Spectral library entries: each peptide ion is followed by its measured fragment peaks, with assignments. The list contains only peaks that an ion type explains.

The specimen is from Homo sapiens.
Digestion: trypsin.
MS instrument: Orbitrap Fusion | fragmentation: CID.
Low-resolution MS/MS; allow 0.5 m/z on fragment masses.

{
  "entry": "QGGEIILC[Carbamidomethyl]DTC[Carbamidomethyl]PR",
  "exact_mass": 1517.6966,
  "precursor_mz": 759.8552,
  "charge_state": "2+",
  "data": [[354.03,7,"b(4)-H2O"],[355.16,16,"b(4)-NH3"],[372.05,8,"b(4)"],[432.19,8,"y(3)"],[468.21,12,"b(5)-NH3"],[485.16,15,"b(5)"],[580.41,9,"b(6)-H2O"],[598.31,7,"b(6)"],[751.12,100,"prec-H2O++"],[751.82,26,"prec-NH3++"],[808.33,19,"y(6)"],[921.42,50,"y(7)"],[1034.51,37,"y(8)"],[1035.51,28,"y(8) isotope"],[1147.62,8,"y(9)"]]
}
How sure: 0.99